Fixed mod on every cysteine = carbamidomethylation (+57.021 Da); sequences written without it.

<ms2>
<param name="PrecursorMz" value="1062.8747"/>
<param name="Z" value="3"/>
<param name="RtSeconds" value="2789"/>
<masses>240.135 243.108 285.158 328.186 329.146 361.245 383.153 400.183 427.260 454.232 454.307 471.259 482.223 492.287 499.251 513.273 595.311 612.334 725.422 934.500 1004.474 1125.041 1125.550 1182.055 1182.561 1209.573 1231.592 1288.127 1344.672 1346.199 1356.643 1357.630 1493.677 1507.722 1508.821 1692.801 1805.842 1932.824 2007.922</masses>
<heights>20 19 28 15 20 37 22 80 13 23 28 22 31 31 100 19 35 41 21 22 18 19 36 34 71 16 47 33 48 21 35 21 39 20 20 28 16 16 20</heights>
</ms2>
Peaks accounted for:
361.245  y3
492.287  y4
934.500  y8
1209.573  y10
1356.643  y11
1493.677  y12
1692.801  y14
1805.842  y15
2007.922  y17
1004.474  y17^2
1125.041  y20^2
1182.055  y21^2
1231.592  y22^2
1288.127  y23^2
1344.672  y24^2
285.158  b3
400.183  b4
499.251  b5
612.334  b6
725.422  b7
383.153  b4-17
482.223  b5-17
595.311  b6-17
471.259  a5
243.108  internal NGA
328.186  internal DVI
329.146  internal NVD
1125.550  y20^2+i
1182.561  y21^2+i
Plausible peptides:
- ANVDVIIVNGAISDIAQHFCDTNNIMTLK [secure, 99%]
Modified residues: only the fixed ones; Molecular formula: C137H224N38O45S2; Monoisotopic mass: 3185.5849 Da; Precursor error: +5.4 ppm; Bond coverage: 16 of 28; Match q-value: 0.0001; Precursor neutral mass: 3185.602 Da; Stretches of unproven order: A1-V3, G10-I12, S13-D14, A16-Q17, C20-D21, T22-I25, T27-K29

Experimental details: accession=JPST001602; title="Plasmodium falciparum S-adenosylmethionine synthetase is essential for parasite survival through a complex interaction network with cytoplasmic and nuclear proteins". Experimental condition: organism: Plasmodium falciparum; strain: NF54; extract: streptavidin pull-down of biotinylated proteins; method: nanoLC-MS/MS Orbitrap Exploris 480 DDA positive mode. Proteolysis: trypsin. Fragmentation was done with HCD.